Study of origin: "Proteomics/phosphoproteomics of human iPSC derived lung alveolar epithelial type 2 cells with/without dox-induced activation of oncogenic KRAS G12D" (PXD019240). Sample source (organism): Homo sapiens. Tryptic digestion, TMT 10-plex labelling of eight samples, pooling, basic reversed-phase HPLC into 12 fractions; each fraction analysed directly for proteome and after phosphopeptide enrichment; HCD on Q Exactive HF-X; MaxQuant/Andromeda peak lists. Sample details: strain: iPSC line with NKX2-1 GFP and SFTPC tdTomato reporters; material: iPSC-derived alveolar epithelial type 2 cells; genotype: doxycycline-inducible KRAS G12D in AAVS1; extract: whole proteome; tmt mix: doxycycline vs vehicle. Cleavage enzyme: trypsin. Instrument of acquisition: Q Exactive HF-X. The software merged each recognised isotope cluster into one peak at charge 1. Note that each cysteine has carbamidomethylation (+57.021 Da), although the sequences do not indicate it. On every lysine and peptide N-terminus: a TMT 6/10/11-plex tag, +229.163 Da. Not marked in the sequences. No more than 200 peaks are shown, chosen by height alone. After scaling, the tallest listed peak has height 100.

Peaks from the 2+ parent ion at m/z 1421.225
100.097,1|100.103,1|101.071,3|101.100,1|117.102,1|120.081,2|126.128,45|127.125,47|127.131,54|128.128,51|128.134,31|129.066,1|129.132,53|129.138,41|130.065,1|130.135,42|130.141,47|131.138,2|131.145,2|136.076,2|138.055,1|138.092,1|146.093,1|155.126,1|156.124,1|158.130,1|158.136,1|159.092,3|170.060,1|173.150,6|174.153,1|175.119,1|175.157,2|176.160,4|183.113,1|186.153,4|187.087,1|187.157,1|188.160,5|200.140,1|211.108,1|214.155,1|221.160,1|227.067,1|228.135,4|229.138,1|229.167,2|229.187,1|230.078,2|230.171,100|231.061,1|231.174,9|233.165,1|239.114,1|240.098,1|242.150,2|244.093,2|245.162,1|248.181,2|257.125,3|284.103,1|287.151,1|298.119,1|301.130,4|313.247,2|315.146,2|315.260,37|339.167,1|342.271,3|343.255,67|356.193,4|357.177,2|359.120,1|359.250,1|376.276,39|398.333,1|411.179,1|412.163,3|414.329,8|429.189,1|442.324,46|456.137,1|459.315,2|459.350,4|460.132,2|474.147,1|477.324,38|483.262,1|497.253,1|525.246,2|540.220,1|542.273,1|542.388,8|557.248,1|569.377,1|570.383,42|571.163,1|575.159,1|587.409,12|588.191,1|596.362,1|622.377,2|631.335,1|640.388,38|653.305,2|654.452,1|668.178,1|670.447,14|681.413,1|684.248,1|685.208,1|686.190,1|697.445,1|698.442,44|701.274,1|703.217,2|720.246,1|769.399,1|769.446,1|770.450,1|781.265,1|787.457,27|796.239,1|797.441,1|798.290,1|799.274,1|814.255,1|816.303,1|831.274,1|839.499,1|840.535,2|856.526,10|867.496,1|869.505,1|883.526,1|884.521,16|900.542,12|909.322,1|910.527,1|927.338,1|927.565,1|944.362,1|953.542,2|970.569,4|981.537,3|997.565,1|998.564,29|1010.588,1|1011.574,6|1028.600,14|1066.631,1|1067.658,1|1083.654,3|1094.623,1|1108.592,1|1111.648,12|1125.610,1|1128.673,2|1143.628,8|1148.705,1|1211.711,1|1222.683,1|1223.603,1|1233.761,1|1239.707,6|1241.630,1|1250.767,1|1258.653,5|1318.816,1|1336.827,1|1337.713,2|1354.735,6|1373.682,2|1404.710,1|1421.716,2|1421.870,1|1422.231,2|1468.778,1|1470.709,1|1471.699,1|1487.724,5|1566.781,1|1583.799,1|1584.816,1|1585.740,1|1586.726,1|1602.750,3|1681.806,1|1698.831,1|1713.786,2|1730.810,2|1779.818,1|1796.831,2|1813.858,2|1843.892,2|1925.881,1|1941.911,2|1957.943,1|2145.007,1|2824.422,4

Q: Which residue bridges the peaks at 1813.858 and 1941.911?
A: The observed gap, 128.053, agrees with the residue mass of glutamine (Q), 128.059.

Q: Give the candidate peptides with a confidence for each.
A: IVQQWNLQDNDDDQLFYTK 0.99

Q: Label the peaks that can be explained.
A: y1 376.28, y2 477.32, y3 640.39, y4 787.46, y5 900.54, y6 1028.60, y7 1143.63, y8 1258.65, y9 1373.68, y10 1487.72, y11 1602.75, y12 1730.81, y13 1843.89, y14 1957.94, b1 343.26, b2 442.32, b3 570.38, b4 698.44, b5 884.52, b6 998.56, b7 1111.65, b8 1239.71, b9 1354.74, b10 1468.78, b11 1583.80, b12 1698.83, b13 1813.86, b14 1941.91, y1-NH3 359.25, y2-H2O 459.32, y3-H2O 622.38, y4-H2O 769.45, y6-H2O 1010.59, y6-NH3 1011.57, y7-H2O 1125.61, y8-NH3 1241.63, y10-NH3 1470.71, y12-NH3 1713.79, b4-NH3 681.41, b5-NH3 867.50, b6-NH3 981.54, b7-NH3 1094.62, b8-NH3 1222.68, b9-NH3 1337.71, b11-NH3 1566.78, b12-NH3 1681.81, b13-NH3 1796.83, a1 315.26, a2 414.33, a3 542.39, a4 670.45, a5 856.53, a6 970.57, a7 1083.65, a8 1211.71, internal VQ-CO 200.14, internal LQ-CO 214.16, internal VQ 228.14, internal DN 230.08, internal DD 231.06, internal LQ 242.15, internal QD 244.09, internal QQ 257.13, internal QW-CO 287.15, internal WN 301.13, internal QW 315.15, internal VQQ 356.19, internal LQD 357.18, internal DDQ 359.12, internal QWN 429.19, internal DNDD 460.13, internal DDDQ 474.15, internal VQQW 542.27, internal QQWN 557.25, Q immonium 101.07, F immonium 120.08, Y immonium 136.08, W immonium 159.09, tag ion 230.17, tag reporter 126.13, tag reporter 127.13, tag reporter 127.13, tag reporter 128.13, tag reporter 128.13, tag reporter 129.13, tag reporter 129.14, tag reporter 130.14, tag reporter 130.14, tag reporter 131.14, tag reporter 131.15, internal VQ 13C 229.14, tag ion 13C 231.17

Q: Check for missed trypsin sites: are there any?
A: Count: 0.

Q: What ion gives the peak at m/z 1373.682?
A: The signal at m/z 1373.682 corresponds to y9, namely the last 9 residues (DDDQLFYTK), charge 1+.

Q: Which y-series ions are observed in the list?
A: y1, y2, y3, y4, y5, y6, y7, y8, y9, y10, y11, y12, y13 and y14.